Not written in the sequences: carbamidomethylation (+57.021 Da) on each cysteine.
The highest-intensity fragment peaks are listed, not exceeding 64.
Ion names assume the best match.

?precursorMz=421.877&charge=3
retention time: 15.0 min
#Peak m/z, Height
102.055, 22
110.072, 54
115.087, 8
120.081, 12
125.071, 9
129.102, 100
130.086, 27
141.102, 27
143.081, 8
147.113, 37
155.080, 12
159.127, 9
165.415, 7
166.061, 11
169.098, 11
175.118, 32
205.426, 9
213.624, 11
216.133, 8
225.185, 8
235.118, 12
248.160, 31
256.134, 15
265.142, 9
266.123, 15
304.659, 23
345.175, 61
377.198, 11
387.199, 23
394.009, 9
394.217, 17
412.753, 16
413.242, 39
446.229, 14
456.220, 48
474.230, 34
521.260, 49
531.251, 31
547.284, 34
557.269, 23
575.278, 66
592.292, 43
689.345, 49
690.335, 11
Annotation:
- 147.113: y1
- 248.160: y2
- 377.198: y3
- 521.260: y5
- 592.292: y6
- 689.345: y7
- 345.175: y7^2+
- 387.199: b3
- 474.230: b4
- 575.278: b5
- 129.102: y1-H2O
- 130.086: y1-NH3
- 456.220: b4-H2O
- 557.269: b5-H2O
- 547.284: a5
- 141.102: internal PA-CO
- 169.098: internal PA
- 102.055: immonium E
Possible peptides:
- RTESTPAGSETK (prob. 0.99)
Molecular formula: C50H86N16O22; Calculated mass: 1262.6103 Da; Matched intensity: 63%; Species: Mus musculus; Neutral mass: 1262.609 Da

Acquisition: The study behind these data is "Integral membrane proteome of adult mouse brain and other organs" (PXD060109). Material from Mus musculus was analysed. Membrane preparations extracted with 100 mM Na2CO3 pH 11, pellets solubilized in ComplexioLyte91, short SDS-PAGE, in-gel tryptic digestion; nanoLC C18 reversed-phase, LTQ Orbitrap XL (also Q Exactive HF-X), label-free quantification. The protease used was trypsin.